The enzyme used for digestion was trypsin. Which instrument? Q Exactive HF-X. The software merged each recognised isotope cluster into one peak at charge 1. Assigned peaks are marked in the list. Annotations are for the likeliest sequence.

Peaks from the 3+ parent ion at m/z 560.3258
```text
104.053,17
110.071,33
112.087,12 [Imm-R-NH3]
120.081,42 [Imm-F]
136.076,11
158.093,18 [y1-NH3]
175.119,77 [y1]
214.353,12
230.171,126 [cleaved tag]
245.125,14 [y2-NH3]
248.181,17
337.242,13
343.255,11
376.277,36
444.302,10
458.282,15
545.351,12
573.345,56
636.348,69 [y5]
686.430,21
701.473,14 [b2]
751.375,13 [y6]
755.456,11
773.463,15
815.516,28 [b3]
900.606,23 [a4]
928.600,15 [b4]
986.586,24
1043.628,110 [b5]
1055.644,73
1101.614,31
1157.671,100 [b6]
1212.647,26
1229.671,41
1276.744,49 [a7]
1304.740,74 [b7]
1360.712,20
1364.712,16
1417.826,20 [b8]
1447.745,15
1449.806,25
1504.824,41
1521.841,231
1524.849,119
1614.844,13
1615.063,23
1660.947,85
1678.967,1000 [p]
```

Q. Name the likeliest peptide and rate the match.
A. (+229.16)-NK(+229.16)NIDNFLSR
Confidence: 0.99

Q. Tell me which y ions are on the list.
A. y1, y5 and y6.

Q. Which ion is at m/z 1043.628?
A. The signal at m/z 1043.628 corresponds to b5, namely the first 5 residues (NKNID), charge 1+.